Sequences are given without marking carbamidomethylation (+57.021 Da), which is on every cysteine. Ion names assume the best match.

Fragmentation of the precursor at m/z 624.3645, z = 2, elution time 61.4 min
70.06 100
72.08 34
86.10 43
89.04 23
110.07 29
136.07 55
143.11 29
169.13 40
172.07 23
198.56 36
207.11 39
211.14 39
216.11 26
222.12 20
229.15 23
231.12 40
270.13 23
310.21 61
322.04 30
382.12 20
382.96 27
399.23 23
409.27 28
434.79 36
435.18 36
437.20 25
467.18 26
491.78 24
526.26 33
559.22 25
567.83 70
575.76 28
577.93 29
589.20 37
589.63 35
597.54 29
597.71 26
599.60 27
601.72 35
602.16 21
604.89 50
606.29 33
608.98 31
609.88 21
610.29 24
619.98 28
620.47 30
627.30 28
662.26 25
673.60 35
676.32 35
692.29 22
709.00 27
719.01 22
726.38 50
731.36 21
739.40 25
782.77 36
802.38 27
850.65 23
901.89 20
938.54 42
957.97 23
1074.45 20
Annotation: {"y5": 627.30, "y6": 726.38, "y8": 938.54, "y10++": 567.83, "b2": 211.14, "b3": 310.21, "y5-NH3": 610.29, "immonium P": 70.06, "immonium V": 72.08, "immonium L/I": 86.10, "immonium H": 110.07}
Sequence: LPVLVVDVHEK (fairly high)
Theoretical neutral mass: 1246.7285 Da
Mass error: -11.3 ppm
Explained intensity: 25%
Backbone bonds with an ion: 5 of 10
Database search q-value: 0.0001
Protein: Universal stress protein (usp22, I3R9Q8)
Protein positions: 142-152
Taxon: Haloferax mediterranei

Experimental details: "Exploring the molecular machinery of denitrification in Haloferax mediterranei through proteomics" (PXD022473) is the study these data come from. Organism: Haloferax mediterranei ATCC 33500. Sample conditions: strain: R-4 (ATCC 33500); material: membrane fraction (detergent micelles); genotype: wild type; treatment: anaerobic with 50 mM nitrate (denitrifying); time: 6 days anaerobic incubation; medium: 20% salt water with 0.5% yeast extract; extract: Triton X-100 solubilised membrane proteins; method: reversed-phase peptide LC, positive ESI QTOF, Auto MS/MS. Proteolysis was carried out with trypsin. The peptide ions were fragmented by CID.